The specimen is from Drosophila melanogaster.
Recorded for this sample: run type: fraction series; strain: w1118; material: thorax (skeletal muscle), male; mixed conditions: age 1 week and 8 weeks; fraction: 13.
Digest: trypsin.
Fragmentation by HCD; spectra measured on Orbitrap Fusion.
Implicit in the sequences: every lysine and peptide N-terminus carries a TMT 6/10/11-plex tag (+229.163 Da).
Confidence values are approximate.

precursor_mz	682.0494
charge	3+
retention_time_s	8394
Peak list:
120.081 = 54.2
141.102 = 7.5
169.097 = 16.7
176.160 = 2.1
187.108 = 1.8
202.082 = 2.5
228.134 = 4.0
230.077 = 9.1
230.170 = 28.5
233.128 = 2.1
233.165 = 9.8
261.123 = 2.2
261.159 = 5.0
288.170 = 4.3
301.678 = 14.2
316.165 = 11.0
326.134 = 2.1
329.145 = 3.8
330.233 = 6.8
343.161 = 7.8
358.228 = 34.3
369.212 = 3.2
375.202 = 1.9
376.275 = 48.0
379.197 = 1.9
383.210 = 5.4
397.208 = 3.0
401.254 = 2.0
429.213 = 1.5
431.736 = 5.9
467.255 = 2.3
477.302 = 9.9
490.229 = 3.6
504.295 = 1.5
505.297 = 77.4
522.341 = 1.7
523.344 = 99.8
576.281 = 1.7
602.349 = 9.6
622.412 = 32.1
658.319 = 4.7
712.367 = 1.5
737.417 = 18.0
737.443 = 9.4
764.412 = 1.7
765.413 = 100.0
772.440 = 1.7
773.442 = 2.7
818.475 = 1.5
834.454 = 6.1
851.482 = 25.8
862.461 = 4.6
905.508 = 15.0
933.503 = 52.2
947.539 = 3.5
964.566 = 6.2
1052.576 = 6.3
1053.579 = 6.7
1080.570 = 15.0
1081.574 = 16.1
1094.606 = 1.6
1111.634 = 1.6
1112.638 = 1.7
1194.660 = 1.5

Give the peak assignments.
  376.275 y1
  523.344 y2
  622.412 y3
  737.443 y4
  851.482 y5
  964.566 y6
  1111.634 y7
  358.228 b1
  505.297 b2
  602.349 b3
  765.413 b4
  862.461 b5
  933.503 b6
  1080.570 b7
  834.454 y5-NH3
  947.539 y6-NH3
  1094.606 y7-NH3
  330.233 a1
  477.302 a2
  737.417 a4
  905.508 a6
  1052.576 a7
  141.102 internal PA-CO
  169.097 internal PA
  202.082 internal ND-CO
  228.134 internal LN
  230.077 internal ND
  233.128 internal PY-CO
  233.165 internal FL-CO
  261.123 internal PY
  261.159 internal FL
  316.165 internal PAF
  329.145 internal NDV
  343.161 internal LND
  375.202 internal FLN
  429.213 internal PYPA
  490.229 internal FLND
  576.281 internal PYPAF
  658.319 internal PAFLND
  120.081 immonium F
  230.170 cleaved tag
  1053.579 a7 13C
  1081.574 b7 13C
  1112.638 y7 13C

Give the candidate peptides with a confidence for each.
QFPYPAFLNDVFK
Estimated probability: 0.99

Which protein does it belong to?
Lipid droplet defective, isoform E (ldd, X2JG15), residues 612 to 624.